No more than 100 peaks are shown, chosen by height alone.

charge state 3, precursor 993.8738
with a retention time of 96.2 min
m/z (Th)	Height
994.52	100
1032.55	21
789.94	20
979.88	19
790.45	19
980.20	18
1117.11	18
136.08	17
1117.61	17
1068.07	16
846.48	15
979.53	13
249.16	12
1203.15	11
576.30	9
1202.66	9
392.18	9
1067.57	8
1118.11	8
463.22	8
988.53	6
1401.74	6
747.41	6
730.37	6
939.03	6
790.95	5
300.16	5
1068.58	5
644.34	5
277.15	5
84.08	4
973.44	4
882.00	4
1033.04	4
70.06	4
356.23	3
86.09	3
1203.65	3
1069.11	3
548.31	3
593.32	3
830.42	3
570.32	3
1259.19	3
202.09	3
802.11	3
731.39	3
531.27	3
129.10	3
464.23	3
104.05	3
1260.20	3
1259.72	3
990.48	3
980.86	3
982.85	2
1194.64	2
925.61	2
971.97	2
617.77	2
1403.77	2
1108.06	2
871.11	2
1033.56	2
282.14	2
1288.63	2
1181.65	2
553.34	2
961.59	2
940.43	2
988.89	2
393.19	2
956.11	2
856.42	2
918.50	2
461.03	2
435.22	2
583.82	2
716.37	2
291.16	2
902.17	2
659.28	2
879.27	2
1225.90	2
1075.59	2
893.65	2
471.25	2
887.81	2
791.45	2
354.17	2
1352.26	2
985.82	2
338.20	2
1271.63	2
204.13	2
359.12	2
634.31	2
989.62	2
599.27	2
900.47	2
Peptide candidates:
#1 YLDALK[Carbamyl]VAGENAIPRPVTVVWPQQSGK, 90%
Modifications: carbamylation on K6; Mass error: +0.6 ppm; Matched intensity: 48%; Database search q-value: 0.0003; Source protein: Extracellular solute-binding protein (rbsB-2, I3R826); Location: 452-478; Taxon: Haloferax mediterranei; Neutral mass: 2978.600 Da
Peak assignments: imm P (70.06), imm K-NH3 (84.08), imm L/I (86.09), y1-H2O (129.10), imm Y (136.08), a2 (249.16), b2 (277.15), y3 (291.16), internal PQQ (354.17), internal ALK[Carbamyl] (356.23), b3 (392.18), b4 (463.22), b5 (576.30), y6 (644.34), b6-NH3 (730.37), b6 (747.41), y14 2+ (789.94), y14 2+ isotope (790.45), y14 2+ 2nd isotope (790.95), y7 (830.42), b7 (846.48), y16 2+ (882.00), b8-NH3 (900.47), y17 2+ (939.03), y20 2+ (1067.57), y20 2+ isotope (1068.07), y20 2+ 2nd isotope (1068.58), b20 2+ (1075.59), y21 2+ (1117.11), y21 2+ isotope (1117.61), y21 2+ 2nd isotope (1118.11), y22 2+ (1202.66), y22 2+ isotope (1203.15), y22 2+ 2nd isotope (1203.65), y23 2+ (1259.19), b12-NH3 (1271.63), b12 (1288.63), y25 2+ (1352.26), b13 (1401.74)

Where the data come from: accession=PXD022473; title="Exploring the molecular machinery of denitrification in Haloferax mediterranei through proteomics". Source species: Haloferax mediterranei ATCC 33500. Sample details: strain: R-4 (ATCC 33500); material: membrane fraction (detergent micelles); genotype: wild type; treatment: anaerobic with 50 mM nitrate (denitrifying); time: 6 days anaerobic incubation; medium: 20% salt water with 0.5% yeast extract; extract: Triton X-100 solubilised membrane proteins; method: reversed-phase peptide LC, positive ESI QTOF, Auto MS/MS. The protein sample was treated with trypsin for digestion. Fragmented using CID.